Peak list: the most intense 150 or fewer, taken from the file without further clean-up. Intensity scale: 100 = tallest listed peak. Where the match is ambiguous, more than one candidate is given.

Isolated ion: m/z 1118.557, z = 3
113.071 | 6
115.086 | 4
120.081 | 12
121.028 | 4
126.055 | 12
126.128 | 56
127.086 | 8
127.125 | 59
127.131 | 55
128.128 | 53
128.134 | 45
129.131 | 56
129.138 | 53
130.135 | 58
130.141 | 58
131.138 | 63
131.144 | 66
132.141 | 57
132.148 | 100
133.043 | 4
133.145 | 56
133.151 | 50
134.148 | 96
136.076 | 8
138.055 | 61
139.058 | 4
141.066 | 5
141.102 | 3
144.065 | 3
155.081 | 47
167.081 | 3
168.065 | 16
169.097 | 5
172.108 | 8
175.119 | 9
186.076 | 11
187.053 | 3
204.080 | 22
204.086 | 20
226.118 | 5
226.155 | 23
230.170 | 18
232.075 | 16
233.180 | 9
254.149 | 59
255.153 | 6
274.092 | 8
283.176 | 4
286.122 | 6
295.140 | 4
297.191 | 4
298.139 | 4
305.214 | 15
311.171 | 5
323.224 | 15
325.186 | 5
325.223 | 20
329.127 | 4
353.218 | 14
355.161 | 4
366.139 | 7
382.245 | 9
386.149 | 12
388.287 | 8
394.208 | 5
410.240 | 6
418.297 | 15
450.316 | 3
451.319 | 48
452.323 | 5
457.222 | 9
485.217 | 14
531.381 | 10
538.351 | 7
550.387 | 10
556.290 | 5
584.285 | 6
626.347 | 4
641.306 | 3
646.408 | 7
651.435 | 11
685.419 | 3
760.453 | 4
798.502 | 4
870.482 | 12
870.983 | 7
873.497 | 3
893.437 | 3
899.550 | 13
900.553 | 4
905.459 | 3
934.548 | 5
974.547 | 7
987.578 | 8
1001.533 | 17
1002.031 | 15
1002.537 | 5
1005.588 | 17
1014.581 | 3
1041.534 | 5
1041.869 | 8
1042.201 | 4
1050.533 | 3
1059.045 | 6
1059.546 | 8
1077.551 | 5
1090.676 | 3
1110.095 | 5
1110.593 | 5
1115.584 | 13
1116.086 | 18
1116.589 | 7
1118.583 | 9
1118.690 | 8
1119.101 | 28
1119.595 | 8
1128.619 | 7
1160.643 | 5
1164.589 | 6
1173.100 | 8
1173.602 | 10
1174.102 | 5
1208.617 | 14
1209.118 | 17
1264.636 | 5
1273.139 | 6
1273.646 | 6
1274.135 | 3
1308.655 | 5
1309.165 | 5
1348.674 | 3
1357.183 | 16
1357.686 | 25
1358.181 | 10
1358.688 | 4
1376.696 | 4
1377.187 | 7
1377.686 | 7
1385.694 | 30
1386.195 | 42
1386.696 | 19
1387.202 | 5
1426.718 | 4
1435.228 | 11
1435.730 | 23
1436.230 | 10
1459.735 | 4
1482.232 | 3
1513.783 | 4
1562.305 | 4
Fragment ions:
tag reporter	132.148
tag reporter	134.148
tag reporter	131.144
tag reporter	131.138
tag reporter	127.125
internal-PGV	254.149
tag reporter	130.135
tag reporter	130.141
tag reporter	132.141
tag reporter	133.145
tag reporter	126.128
tag reporter	129.131
tag reporter	127.131
tag reporter	128.128
tag reporter	129.138
tag reporter	133.151
y1	451.319
tag reporter	128.134
y22++ 13C	1386.195
y22++	1385.694
y21++ 13C	1357.686
y23++ 13C	1435.730
a2	204.080
y22++ 13C2	1386.696
y16++ 13C	1116.086
y18++ 13C	1209.118
y14++	1001.533
b2	232.075
y21++	1357.183
y14++ 13C	1002.031
tag ion	305.214
y18++	1208.617
internal-PGVV	353.218
b5	485.217
y5	899.550
y16++	1115.584
b4	386.149
y12++	870.482
immonium F	120.081
y3	651.435
y23++	1435.228
y2	550.387
y21++ 13C2	1358.181
y23++ 13C2	1436.230
y17++ 13C	1173.602
a5	457.222
y17++	1173.100
y26+++ 13C	1041.869
y15++ 13C	1059.546
y22-NH3++	1377.187
y16++ 13C2	1116.589
y7	1128.619
y12++ 13C	870.983
y22-NH3++ 13C	1377.686
y19++	1273.139
internal-PGV 13C	255.153
internal-PGVVG	410.240
y19++ 13C	1273.646
y15++	1059.045
y17-NH3++	1164.589
b6	584.285
internal-APG	226.118
y26+++	1041.534
y19-NH3++	1264.636
y20++ 13C	1309.165
y20++	1308.655
a6	556.290
y22++ 13C3	1387.202
y14++ 13C2	1002.537
internal-APGV	325.186
y17++ 13C2	1174.102
y1 13C	452.323
y4	798.502
y10	1513.783
b3	329.127
internal-PAE	298.139
immonium C(cam)	133.043
y23-NH3++	1426.718
y21++ 13C3	1358.688
y22-H2O++	1376.696
y26+++ 13C2	1042.201
y5 13C	900.553
internal-GPAE	355.161
y15-NH3++	1050.533
y6	1014.581
b7	641.306
y21-NH3++	1348.674
Peptide: C(cam)APGVVGPAEADIDFDIIRNDNDTFTVK(tmtpro)
Probability correct: 0.99
PTMs: carbamidomethylation on C1 and a TMTpro tag on K28; Molecular formula: C140[13C]7H230N36[15N]2O49S; Intensity explained: 75%; From protein: Filamin-A (FLNA, P21333); Location: 810-837

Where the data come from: Species: Homo sapiens. Protease used: trypsin. Instrument and fragmentation method: Orbitrap Exploris 480, HCD.